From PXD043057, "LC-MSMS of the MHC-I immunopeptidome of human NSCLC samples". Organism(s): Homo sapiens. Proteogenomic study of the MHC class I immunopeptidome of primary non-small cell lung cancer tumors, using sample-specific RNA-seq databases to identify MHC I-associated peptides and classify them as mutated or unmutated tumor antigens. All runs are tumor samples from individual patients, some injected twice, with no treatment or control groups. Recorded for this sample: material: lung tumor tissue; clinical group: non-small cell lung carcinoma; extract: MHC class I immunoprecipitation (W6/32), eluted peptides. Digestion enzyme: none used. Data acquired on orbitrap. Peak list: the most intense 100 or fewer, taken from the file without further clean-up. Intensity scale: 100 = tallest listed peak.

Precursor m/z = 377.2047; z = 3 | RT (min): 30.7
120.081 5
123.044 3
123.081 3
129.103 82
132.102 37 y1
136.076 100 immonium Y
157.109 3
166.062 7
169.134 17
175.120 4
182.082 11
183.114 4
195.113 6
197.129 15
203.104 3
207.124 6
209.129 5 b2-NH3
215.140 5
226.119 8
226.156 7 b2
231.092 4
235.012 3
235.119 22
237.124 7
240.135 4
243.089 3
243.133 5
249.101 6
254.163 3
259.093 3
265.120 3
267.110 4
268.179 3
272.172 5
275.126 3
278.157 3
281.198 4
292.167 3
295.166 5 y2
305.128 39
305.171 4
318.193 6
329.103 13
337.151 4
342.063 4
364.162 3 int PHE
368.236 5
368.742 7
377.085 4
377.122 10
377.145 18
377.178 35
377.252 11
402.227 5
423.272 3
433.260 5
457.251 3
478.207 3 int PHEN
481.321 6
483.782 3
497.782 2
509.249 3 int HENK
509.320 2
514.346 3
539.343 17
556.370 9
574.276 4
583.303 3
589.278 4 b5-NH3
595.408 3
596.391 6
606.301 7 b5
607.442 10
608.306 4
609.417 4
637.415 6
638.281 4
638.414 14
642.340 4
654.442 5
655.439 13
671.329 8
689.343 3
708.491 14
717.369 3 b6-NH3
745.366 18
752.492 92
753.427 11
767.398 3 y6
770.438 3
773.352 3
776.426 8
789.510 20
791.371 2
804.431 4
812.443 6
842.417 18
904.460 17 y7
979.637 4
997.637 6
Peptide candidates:
* KPHENKTYL (high)
Modifications: none | Precursor mass error: -0.4 ppm | Intensity explained: 20% | Bonds covered: 5 of 8 | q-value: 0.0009 | Protein match: Integrin alpha-4 (ITGA4, P13612) | Taxon: Homo sapiens | Order not fixed by the main ion series: K1-P2, E4-N5, K6-T7